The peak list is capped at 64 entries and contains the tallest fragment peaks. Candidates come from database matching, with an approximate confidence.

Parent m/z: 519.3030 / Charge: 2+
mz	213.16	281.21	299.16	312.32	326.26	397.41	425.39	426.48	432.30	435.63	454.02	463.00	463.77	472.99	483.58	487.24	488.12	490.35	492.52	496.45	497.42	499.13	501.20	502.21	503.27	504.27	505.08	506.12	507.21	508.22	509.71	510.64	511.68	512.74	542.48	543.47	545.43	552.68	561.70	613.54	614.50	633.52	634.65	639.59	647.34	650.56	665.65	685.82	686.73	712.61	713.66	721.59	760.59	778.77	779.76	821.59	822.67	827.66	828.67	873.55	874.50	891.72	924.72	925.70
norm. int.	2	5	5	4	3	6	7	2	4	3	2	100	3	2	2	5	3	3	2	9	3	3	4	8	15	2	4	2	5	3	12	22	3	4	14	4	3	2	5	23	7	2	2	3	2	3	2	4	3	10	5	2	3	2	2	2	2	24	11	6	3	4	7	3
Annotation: [(542.48, "y5"), (613.54, "y6 +A"), (712.61, "y7 +V"), (827.66, "y8 +D"), (924.72, "y9 +P"), (463.00, "y9++"), (326.26, "b3 +LPD"), (425.39, "b4 +V"), (496.45, "b5 +A"), (721.59, "b7 +PQ"), (891.72, "b9 +GI"), (760.59, "b8-H2O"), (873.55, "b9-H2O"), (397.41, "a4"), (510.64, "precursor-H2O++"), (426.48, "b4 M+1"), (497.42, "b5 M+1"), (543.47, "y5 M+1"), (614.50, "y6 M+1"), (713.66, "y7 M+1"), (828.67, "y8 M+1"), (874.50, "b9-H2O M+1"), (925.70, "y9 M+1")]
Peptide call: LPDVAPQGIK
Match confidence: 99%
Elemental formula: C47H80N12O14; Precursor error: -0.2 ppm; Explained intensity: 65%; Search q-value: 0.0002; Measured neutral mass: 1036.591 Da; Residues whose order the peaks leave open: P6-Q7, G8-I9

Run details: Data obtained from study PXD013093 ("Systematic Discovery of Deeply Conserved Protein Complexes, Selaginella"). The sample was prepared from Selaginella moellendorffii. The sample: run type: fraction series; material: green tissue; extract: native protein extract, size exclusion chromatography; fraction: SEC fraction 23. Proteins were digested with trypsin. What were the spectra measured on? Orbitrap Fusion Lumos. Low-resolution MS/MS; allow 0.5 m/z on fragment masses.